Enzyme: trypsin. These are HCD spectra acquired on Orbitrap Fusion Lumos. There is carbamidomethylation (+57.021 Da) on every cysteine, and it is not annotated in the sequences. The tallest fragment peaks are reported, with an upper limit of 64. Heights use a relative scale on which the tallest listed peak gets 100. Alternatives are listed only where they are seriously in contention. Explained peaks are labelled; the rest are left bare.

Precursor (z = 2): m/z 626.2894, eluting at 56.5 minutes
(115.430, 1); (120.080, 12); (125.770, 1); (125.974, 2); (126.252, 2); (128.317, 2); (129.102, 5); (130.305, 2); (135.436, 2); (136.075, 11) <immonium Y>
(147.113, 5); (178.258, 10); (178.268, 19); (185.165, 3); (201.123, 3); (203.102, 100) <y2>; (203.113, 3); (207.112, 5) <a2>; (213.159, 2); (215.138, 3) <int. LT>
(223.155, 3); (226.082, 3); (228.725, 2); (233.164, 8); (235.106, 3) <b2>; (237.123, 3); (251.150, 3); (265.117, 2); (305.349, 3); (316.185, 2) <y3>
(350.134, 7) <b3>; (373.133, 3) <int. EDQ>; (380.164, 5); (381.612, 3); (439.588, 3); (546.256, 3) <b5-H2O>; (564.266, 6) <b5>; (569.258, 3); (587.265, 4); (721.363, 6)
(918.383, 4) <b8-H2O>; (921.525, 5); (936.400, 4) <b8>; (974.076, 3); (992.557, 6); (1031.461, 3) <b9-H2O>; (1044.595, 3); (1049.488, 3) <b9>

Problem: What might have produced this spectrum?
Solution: YADLTEDQLPS
Chance of being right: 99%
Alternative assignments: -